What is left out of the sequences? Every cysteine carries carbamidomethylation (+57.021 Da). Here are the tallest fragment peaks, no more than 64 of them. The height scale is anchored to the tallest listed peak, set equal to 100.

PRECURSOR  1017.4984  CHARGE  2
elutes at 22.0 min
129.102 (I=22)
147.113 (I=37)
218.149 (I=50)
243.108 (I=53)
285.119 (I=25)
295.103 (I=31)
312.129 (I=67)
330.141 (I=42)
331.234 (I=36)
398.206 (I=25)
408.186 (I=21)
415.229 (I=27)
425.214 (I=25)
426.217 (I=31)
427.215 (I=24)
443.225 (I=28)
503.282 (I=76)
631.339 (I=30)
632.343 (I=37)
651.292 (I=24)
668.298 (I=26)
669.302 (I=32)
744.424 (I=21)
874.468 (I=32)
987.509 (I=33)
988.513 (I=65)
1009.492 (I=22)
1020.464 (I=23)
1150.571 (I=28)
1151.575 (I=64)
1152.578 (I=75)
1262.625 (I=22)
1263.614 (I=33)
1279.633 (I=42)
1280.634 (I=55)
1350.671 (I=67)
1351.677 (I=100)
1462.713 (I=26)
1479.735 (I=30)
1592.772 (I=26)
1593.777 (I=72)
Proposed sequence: ANGSINQAQYNELQGDLAK
P(correct): 0.99
Not ruled out: -
Calculated monoisotopic mass: 2032.9814 Da; Mass error: +0.4 ppm; Explained intensity: 37%; Residues the ladder does not order: A1-G3, N6-Q9, N11-E12, G15-D16
Interpreted peaks: y1-H2O (129.10); y1 (147.11); y2 (218.15); b3 (243.11); b4-H2O (312.13); b4 (330.14); y3 (331.23); a5 (415.23); b5-H2O (425.21); b5 (443.23); y5 (503.28); y6 (631.34); b7-NH3 (668.30); y7 (744.42); y9 (987.51); y10 (1150.57)

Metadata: Sample conditions: material: biological traces on historical clothing; extract: SDS-PAGE single band, trypsin digest. The enzyme used for digestion was trypsin. MS used: Orbitrap Astral.